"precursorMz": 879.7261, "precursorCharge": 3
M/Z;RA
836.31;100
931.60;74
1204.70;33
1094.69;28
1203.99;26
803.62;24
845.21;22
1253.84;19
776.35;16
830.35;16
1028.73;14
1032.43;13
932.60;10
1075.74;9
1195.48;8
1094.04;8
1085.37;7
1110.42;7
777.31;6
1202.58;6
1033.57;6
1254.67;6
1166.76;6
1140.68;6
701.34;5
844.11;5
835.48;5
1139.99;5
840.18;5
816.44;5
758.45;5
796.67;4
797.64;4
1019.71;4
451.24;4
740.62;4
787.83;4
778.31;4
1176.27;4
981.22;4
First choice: TWYPEVPKC[Carbamidomethyl]EWETPEGC[Carbamidomethyl]EQVL
ID confidence: high, 90%
Calculated mass: 2636.1563 Da | Error: +0.1 ppm | Bonds covered: 8 of 20 | Source protein: C4b-binding protein alpha chain (C4BPA, P04003) | Position in protein: 530-550 | Peptide ends: one end was not made by the enzyme
Peak labels: 451.24 [b3+], 758.45 [b6-H2O+], 776.35 [b6+], 777.31 [b6+ M+1], 803.62 [b12++], 816.44 [y7-H2O+], 931.60 [y15++ or y8+], 981.22 [y16++], 1032.43 [y9+], 1033.57 [y9+ M+1], 1075.74 [b17++], 1094.04 [y18++], 1139.99 [b18++], 1203.99 [b19++], 1253.84 [b20++]

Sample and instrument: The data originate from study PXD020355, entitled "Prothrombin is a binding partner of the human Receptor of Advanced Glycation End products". Organism of origin: Homo sapiens. Conditions of this sample: material: plasma; extract: pull-down eluate, SDS-PAGE gel band, trypsin and chymotrypsin in-gel digest; fraction: gel spot 36. Proteolysis was carried out with trypsin. Run on LTQ Orbitrap, fragmented with CID. Fragment tolerance: 0.5 m/z.